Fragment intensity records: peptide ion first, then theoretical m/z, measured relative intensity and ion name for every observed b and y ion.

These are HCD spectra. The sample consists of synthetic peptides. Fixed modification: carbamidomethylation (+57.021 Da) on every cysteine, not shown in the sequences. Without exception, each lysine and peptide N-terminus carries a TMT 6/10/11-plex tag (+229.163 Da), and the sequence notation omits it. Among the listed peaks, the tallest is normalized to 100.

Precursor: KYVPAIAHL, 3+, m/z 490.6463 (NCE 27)
269.161|31 y2; 294.218|2 b1++; 340.198|6 y3; 375.749|3 b2++; 425.284|22 b3++;
453.282|20 y4; 473.810|1 b4++; 509.328|33 b5++; 565.871|43 b6++; 601.389|100 b7++;
621.372|3 y6; 669.919|1 b8++; 849.560|1 b3

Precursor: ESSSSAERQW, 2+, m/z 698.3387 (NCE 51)
205.097|25 y1; 333.156|7 y2; 359.213|100 b1; 446.245|64 b2; 489.257|23 y3;
532.265|5 b8++; 533.277|68 b3; 618.299|7 y4; 620.309|86 b4; 707.341|94 b5;
776.369|4 y6; 778.378|27 b6; 863.401|7 y7; 907.421|19 b7; 950.433|2 y8;
1037.465|8 y9

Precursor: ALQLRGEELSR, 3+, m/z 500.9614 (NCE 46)
175.119|100 y1; 262.151|13 y2; 301.207|70 b1; 375.235|26 y3; 406.271|7 b5++;
414.291|72 b2; 423.725|2 y7++; 434.782|3 b6++; 499.303|22 b7++; 504.278|22 y4;
542.350|53 b3; 544.296|2 y9++; 563.825|27 b8++; 600.838|4 y10++; 620.367|3 b9++;
633.320|8 y5; 655.434|11 b4; 663.883|4 b10++; 690.342|46 y6; 997.599|2 b7;
1126.642|3 b8

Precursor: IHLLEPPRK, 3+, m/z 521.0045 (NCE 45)
240.660|15 b2++; 266.692|2 y2++; 297.202|8 b3++; 315.218|7 y3++; 343.254|64 b1;
353.744|1 b4++; 363.745|62 y4++; 376.276|64 y1; 480.313|100 b2; 484.808|3 y6++;
532.377|2 y2; 541.350|6 y7++; 593.397|37 b3; 609.880|11 y8++; 629.430|3 y3;
706.481|14 b4; 726.482|37 y4; 835.524|8 b5; 855.525|5 y5; 968.609|13 y6;
1081.693|11 y7; 1218.752|2 y8